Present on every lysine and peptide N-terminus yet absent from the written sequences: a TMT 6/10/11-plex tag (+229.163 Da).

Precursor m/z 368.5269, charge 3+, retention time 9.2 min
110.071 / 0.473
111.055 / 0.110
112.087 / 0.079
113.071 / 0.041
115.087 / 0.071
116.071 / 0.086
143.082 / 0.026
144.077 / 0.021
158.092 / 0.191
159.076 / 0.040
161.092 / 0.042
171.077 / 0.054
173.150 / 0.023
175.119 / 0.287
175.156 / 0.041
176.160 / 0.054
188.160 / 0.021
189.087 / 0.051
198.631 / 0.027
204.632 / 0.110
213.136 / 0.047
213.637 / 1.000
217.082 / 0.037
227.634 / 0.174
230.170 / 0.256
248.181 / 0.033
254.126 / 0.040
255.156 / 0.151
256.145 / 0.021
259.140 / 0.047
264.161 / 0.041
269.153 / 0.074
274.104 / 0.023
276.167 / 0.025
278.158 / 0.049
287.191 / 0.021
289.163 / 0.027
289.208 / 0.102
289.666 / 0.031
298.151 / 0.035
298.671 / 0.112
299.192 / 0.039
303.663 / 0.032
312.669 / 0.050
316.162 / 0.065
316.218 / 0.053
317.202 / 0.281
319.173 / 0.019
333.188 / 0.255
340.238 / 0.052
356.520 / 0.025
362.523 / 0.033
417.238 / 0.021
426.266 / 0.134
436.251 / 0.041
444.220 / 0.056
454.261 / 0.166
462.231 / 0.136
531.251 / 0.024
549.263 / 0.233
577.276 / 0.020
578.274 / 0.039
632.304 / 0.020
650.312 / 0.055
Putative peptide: SHTSEGTR (very high)
Calculated monoisotopic mass: 1102.5570 Da
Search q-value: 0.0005
Measured neutral mass: 1102.559 Da
Stretches of unproven order: none
Peak labels: immonium H at 110.07, immonium R-NH3 at 112.09, y1-NH3 at 158.09, internal-GT at 159.08, internal-TS-CO at 161.09, internal-TS-H2O at 171.08, y1 at 175.12, internal-TS at 189.09, internal-SE at 217.08, b2^2 at 227.63, whole tag at 230.17, y2-NH3 at 259.14, b3-H2O^2 at 269.15, internal-SEG at 274.10, y2 at 276.17, b3^2 at 278.16, a1 at 289.21, b4-H2O^2 at 312.67, y3-NH3 at 316.16, b1 at 317.20, y3 at 333.19, precursor-H2O^3 at 362.52, a2 at 426.27, b2-H2O at 436.25, y4-H2O at 444.22, b2 at 454.26, y4 at 462.23, y5-H2O at 531.25, y5 at 549.26, y6-H2O at 632.30, y6 at 650.31

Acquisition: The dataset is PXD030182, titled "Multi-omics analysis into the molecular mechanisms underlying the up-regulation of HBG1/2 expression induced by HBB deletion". The sample originates from Homo sapiens. Experimental condition: strain: HUDEP2; material: cells; mixed conditions: wild type and HBB knockout. The protease used was trypsin. Recorded with HCD fragmentation (instrument: LTQ Orbitrap).